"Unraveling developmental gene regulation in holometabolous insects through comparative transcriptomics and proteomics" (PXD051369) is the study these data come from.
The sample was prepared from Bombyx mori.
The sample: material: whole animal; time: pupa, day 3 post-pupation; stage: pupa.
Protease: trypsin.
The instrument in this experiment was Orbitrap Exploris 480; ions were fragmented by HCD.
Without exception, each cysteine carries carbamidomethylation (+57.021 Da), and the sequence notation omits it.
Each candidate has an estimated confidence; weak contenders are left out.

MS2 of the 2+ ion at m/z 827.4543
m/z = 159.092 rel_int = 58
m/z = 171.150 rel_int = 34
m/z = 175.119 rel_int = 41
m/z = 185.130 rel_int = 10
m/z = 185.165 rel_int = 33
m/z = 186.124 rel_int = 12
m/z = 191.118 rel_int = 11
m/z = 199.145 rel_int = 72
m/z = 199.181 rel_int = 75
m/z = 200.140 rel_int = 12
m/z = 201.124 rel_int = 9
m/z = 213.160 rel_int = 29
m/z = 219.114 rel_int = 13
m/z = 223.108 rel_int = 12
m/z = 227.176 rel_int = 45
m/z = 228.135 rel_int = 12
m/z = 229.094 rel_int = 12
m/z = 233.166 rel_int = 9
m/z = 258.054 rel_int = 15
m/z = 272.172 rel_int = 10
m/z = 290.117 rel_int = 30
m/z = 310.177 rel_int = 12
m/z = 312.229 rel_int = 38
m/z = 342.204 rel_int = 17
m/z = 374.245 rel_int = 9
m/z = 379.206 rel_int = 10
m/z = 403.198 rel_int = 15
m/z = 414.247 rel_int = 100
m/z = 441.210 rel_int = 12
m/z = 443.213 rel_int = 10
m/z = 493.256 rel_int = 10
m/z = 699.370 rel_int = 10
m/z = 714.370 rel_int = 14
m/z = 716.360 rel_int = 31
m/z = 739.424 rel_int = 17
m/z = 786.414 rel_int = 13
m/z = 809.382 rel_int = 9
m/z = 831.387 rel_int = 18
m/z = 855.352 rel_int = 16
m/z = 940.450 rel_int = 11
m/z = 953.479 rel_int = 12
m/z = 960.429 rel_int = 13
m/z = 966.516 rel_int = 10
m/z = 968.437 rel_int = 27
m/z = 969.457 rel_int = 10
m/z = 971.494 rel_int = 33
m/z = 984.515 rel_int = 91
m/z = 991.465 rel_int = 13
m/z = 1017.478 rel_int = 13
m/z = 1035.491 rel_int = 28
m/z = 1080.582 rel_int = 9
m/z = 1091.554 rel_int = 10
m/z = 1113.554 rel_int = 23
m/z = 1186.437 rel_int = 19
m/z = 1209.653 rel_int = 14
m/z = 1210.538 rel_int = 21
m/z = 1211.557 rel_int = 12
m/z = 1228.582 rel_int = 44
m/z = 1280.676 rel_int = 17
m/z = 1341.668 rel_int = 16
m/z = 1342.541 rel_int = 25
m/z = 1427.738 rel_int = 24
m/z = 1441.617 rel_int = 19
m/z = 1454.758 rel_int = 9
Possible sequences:
1) VVLLDEPTSGLDPAAR picked at isotope +1, fairly high
Modified residues: none; Molecular formula: C72H121N19O25; Bonds covered: 8 of 15; Observed mass: 1652.894 Da (M+1 peak)
Assignments: 171.15 a2; 175.12 y1; 199.15 b2; 312.23 b3; 342.20 LLD internal; 414.25 y4; 786.41 y8; 984.52 y10; 1113.55 y11; 1211.56 y12-17; 1228.58 y12; 1341.67 y13; 1454.76 y14